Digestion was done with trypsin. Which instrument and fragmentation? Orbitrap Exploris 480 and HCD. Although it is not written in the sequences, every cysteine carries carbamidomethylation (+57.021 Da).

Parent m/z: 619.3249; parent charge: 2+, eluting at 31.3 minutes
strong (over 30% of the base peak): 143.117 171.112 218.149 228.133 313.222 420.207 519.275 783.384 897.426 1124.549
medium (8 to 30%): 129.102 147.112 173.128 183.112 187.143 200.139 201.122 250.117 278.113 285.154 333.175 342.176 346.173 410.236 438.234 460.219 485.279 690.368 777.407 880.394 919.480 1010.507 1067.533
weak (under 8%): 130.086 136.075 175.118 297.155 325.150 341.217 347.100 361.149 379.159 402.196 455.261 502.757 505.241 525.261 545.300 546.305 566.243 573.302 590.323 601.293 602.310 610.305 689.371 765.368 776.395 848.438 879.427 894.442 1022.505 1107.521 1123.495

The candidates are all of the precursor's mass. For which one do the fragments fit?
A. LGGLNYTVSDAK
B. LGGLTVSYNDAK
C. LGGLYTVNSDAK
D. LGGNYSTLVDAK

Answer: A
b and y ions matched to peaks: 14 for A, 10 for B, 11 for C and 10 for D.

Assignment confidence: 99%
Peak annotations: 129.10 -> y1-H2O, 130.09 -> y1-NH3, 136.08 -> imm(Y), 143.12 -> a2, 147.11 -> y1, 171.11 -> b2, 200.14 -> a3, 201.12 -> y2-NH3, 218.15 -> y2, 228.13 -> b3, 250.12 -> int NY-CO, 278.11 -> int NY, 285.15 -> int GLN, 313.22 -> a4, 333.18 -> y3, 341.22 -> b4, 342.18 -> int GGLN, 361.15 -> int NYT-H2O, 379.16 -> int NYT, 402.20 -> y4-H2O, 420.21 -> y4, 438.23 -> b5-NH3, 455.26 -> b5, 519.28 -> y5, 525.26 -> y10-H2O(2+), 601.29 -> b6-NH3, 602.31 -> y6-H2O, 765.37 -> y7-H2O, 783.38 -> y7, 880.39 -> y8-NH3, 897.43 -> y8, 1010.51 -> y9, 1067.53 -> y10, 1107.52 -> y11-NH3, 1124.55 -> y11